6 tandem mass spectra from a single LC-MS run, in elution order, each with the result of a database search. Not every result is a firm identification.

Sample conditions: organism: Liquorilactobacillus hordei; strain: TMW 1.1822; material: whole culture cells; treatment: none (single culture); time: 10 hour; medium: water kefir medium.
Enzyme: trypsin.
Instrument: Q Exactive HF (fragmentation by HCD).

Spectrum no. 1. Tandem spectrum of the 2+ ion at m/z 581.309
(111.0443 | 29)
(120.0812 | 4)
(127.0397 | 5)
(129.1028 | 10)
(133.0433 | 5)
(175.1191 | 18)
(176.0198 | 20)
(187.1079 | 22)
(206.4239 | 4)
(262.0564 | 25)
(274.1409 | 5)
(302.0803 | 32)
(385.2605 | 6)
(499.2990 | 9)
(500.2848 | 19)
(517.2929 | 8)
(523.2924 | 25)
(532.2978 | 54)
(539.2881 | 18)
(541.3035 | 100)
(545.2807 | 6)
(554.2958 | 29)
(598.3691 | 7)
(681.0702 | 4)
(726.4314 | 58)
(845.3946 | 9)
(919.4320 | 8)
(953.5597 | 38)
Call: not identified

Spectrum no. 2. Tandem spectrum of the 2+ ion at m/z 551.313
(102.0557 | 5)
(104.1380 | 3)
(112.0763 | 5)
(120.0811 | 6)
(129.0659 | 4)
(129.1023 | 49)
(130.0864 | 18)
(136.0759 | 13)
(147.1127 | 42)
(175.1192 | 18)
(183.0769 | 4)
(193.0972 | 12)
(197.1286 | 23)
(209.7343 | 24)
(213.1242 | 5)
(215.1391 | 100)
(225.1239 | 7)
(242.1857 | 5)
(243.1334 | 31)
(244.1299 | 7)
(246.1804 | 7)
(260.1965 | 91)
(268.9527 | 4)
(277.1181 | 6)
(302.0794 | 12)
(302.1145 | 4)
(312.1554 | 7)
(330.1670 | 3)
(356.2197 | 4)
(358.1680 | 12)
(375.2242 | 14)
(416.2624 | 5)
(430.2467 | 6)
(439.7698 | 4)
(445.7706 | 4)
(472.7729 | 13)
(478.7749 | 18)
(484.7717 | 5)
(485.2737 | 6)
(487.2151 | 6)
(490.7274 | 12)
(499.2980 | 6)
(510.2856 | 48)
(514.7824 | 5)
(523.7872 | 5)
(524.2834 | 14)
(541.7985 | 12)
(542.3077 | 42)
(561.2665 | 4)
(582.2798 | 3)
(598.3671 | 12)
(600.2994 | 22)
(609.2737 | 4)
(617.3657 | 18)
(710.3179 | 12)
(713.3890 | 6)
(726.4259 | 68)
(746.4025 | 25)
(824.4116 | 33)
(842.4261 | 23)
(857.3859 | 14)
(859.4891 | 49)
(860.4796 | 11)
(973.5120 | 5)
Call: EILENKDIK
Probability: 0.90
From protein: DNA polymerase I (polA, A0A3Q8C9T4)
Fragment ions:
(102.0557 | 5) a1+
(104.1380 | 3) ?
(112.0763 | 5) ?
(120.0811 | 6) ?
(129.0659 | 4) ?
(129.1023 | 49) y1-H2O+
(130.0864 | 18) y1-NH3+
(136.0759 | 13) ?
(147.1127 | 42) y1+
(175.1192 | 18) ?
(183.0769 | 4) ?
(193.0972 | 12) ?
(197.1286 | 23) ?
(209.7343 | 24) ?
(213.1242 | 5) ?
(215.1391 | 100) a2+
(225.1239 | 7) b2-H2O+
(242.1857 | 5) y2-H2O+
(243.1334 | 31) b2+
(244.1299 | 7) int(KD)
(246.1804 | 7) ?
(260.1965 | 91) y2+
(268.9527 | 4) ?
(277.1181 | 6) ?
(302.0794 | 12) ?
(302.1145 | 4) ?
(312.1554 | 7) ?
(330.1670 | 3) ?
(356.2197 | 4) b3+
(358.1680 | 12) ?
(375.2242 | 14) y3+
(416.2624 | 5) ?
(430.2467 | 6) y7++
(439.7698 | 4) ?
(445.7706 | 4) ?
(472.7729 | 13) ?
(478.7749 | 18) ?
(484.7717 | 5) ?
(485.2737 | 6) int(LENK)
(487.2151 | 6) int(ENKD)
(490.7274 | 12) ?
(499.2980 | 6) ?
(510.2856 | 48) ?
(514.7824 | 5) ?
(523.7872 | 5) ?
(524.2834 | 14) ?
(541.7985 | 12) ?
(542.3077 | 42) prec-H2O++
(561.2665 | 4) ?
(582.2798 | 3) b5-NH3+
(598.3671 | 12) ?
(600.2994 | 22) ?
(609.2737 | 4) ?
(617.3657 | 18) y5+
(710.3179 | 12) ?
(713.3890 | 6) ?
(726.4259 | 68) ?
(746.4025 | 25) y6+
(824.4116 | 33) b7-H2O+
(842.4261 | 23) b7+
(857.3859 | 14) ?
(859.4891 | 49) y7+
(860.4796 | 11) ?
(973.5120 | 5) ?

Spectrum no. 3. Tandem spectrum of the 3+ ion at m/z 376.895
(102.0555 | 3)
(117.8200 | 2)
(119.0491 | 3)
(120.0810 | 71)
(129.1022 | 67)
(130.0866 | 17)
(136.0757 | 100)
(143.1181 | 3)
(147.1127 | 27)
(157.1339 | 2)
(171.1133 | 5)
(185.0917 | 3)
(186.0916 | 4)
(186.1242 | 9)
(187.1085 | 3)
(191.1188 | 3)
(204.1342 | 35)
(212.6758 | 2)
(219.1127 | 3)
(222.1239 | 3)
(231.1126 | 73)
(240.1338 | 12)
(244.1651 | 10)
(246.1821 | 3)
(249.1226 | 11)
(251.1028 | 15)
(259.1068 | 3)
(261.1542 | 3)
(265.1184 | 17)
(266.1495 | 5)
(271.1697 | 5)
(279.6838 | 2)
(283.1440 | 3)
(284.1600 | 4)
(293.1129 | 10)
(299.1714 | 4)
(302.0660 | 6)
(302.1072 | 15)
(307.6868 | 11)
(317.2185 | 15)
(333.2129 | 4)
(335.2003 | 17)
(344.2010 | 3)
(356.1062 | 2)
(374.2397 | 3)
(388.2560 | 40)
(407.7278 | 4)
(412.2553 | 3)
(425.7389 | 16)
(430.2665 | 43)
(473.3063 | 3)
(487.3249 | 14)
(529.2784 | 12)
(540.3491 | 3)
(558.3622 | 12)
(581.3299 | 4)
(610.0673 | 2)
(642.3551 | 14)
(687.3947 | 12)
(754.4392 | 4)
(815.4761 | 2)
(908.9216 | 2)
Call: ANKTNIVAIGK
Probability: 0.98
From protein: Lipoprotein (BSQ49_03685, A0A3S6QN38)
Fragment ions:
(102.0555 | 3) ?
(117.8200 | 2) ?
(119.0491 | 3) ?
(120.0810 | 71) ?
(129.1022 | 67) y1-H2O+
(130.0866 | 17) y1-NH3+
(136.0757 | 100) ?
(143.1181 | 3) ?
(147.1127 | 27) y1+
(157.1339 | 2) ?
(171.1133 | 5) ?
(185.0917 | 3) ?
(186.0916 | 4) ?
(186.1242 | 9) y2-H2O+
(187.1085 | 3) y2-NH3+
(191.1188 | 3) ?
(204.1342 | 35) y2+
(212.6758 | 2) ?
(219.1127 | 3) ?
(222.1239 | 3) ?
(231.1126 | 73) ?
(240.1338 | 12) ?
(244.1651 | 10) y5++
(246.1821 | 3) ?
(249.1226 | 11) ?
(251.1028 | 15) ?
(259.1068 | 3) ?
(261.1542 | 3) ?
(265.1184 | 17) ?
(266.1495 | 5) ?
(271.1697 | 5) ?
(279.6838 | 2) ?
(283.1440 | 3) ?
(284.1600 | 4) ?
(293.1129 | 10) ?
(299.1714 | 4) ?
(302.0660 | 6) ?
(302.1072 | 15) ?
(307.6868 | 11) ?
(317.2185 | 15) y3+
(333.2129 | 4) ?
(335.2003 | 17) ?
(344.2010 | 3) ?
(356.1062 | 2) ?
(374.2397 | 3) ?
(388.2560 | 40) y4+
(407.7278 | 4) ?
(412.2553 | 3) ?
(425.7389 | 16) ?
(430.2665 | 43) ?
(473.3063 | 3) ?
(487.3249 | 14) y5+
(529.2784 | 12) b5+
(540.3491 | 3) ?
(558.3622 | 12) ?
(581.3299 | 4) ?
(610.0673 | 2) ?
(642.3551 | 14) b6+
(687.3947 | 12) ?
(754.4392 | 4) ?
(815.4761 | 2) ?
(908.9216 | 2) ?

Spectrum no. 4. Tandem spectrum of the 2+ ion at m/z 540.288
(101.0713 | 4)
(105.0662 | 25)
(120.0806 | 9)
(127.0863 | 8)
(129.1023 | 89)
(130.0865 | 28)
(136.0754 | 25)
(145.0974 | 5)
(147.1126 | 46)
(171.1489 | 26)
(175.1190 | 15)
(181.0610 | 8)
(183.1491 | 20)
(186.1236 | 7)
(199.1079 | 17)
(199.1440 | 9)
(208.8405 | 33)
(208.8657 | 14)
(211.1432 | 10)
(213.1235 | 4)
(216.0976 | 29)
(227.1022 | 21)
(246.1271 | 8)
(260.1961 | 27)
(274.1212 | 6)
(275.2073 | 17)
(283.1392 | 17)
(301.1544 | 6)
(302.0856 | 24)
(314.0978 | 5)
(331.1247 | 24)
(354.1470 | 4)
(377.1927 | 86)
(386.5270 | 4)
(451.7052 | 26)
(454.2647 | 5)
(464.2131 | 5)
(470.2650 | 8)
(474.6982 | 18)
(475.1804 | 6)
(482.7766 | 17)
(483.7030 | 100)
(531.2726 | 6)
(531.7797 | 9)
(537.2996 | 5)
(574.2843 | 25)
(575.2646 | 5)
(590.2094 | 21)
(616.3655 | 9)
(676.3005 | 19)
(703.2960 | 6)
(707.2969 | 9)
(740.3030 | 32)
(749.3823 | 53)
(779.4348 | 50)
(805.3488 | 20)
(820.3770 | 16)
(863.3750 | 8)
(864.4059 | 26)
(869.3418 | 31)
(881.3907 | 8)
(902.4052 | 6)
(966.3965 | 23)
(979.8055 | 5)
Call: C[Carbamidomethyl]RFNELLK
Probability: 0.70
Other possibilities: anything else 0.30
Fragment ions:
(101.0713 | 4) ?
(105.0662 | 25) ?
(120.0806 | 9) immonium F
(127.0863 | 8) ?
(129.1023 | 89) y1-H2O+
(130.0865 | 28) y1-NH3+
(136.0754 | 25) ?
(145.0974 | 5) ?
(147.1126 | 46) y1+
(171.1489 | 26) ?
(175.1190 | 15) ?
(181.0610 | 8) ?
(183.1491 | 20) ?
(186.1236 | 7) ?
(199.1079 | 17) ?
(199.1440 | 9) ?
(208.8405 | 33) ?
(208.8657 | 14) ?
(211.1432 | 10) ?
(213.1235 | 4) ?
(216.0976 | 29) ?
(227.1022 | 21) ?
(246.1271 | 8) ?
(260.1961 | 27) y2+
(274.1212 | 6) ?
(275.2073 | 17) ?
(283.1392 | 17) ?
(301.1544 | 6) ?
(302.0856 | 24) ?
(314.0978 | 5) ?
(331.1247 | 24) ?
(354.1470 | 4) b5++
(377.1927 | 86) ?
(386.5270 | 4) ?
(451.7052 | 26) ?
(454.2647 | 5) ?
(464.2131 | 5) ?
(470.2650 | 8) ?
(474.6982 | 18) ?
(475.1804 | 6) ?
(482.7766 | 17) ?
(483.7030 | 100) ?
(531.2726 | 6) ?
(531.7797 | 9) ?
(537.2996 | 5) ?
(574.2843 | 25) ?
(575.2646 | 5) ?
(590.2094 | 21) ?
(616.3655 | 9) y5+
(676.3005 | 19) ?
(703.2960 | 6) ?
(707.2969 | 9) b5+
(740.3030 | 32) ?
(749.3823 | 53) ?
(779.4348 | 50) ?
(805.3488 | 20) ?
(820.3770 | 16) b6+
(863.3750 | 8) ?
(864.4059 | 26) ?
(869.3418 | 31) ?
(881.3907 | 8) ?
(902.4052 | 6) ?
(966.3965 | 23) ?
(979.8055 | 5) ?

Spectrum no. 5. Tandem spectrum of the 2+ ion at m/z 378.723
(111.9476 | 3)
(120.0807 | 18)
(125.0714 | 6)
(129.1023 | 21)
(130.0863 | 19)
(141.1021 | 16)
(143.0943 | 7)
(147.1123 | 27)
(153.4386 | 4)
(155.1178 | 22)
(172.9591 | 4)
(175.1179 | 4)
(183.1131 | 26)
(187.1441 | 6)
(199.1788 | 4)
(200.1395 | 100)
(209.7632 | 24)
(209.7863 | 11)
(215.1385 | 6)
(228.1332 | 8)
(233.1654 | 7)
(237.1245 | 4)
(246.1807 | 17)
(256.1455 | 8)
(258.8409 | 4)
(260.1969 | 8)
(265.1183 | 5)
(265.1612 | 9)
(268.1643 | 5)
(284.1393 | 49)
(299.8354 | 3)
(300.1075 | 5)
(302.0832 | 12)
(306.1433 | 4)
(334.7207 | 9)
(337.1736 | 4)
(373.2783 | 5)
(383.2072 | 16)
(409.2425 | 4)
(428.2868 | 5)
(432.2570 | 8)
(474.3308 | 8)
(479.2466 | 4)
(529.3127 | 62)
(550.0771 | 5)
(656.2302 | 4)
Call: unidentified

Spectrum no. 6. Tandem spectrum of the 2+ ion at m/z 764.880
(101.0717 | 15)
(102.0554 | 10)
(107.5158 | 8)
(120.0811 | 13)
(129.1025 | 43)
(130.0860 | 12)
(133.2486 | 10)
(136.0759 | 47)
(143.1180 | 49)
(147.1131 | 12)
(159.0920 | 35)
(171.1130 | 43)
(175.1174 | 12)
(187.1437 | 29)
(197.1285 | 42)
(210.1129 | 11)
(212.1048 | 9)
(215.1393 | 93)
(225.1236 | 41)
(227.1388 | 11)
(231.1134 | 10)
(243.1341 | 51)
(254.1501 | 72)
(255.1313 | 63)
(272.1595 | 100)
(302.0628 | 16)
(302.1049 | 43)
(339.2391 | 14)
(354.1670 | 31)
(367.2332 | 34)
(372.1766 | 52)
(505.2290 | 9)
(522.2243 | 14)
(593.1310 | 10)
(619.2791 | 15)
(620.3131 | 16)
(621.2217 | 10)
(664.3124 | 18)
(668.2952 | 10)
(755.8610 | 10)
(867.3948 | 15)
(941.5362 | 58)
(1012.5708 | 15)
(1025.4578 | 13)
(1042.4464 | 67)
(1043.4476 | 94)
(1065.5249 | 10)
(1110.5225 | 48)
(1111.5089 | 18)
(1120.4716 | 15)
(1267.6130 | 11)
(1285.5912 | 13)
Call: not identified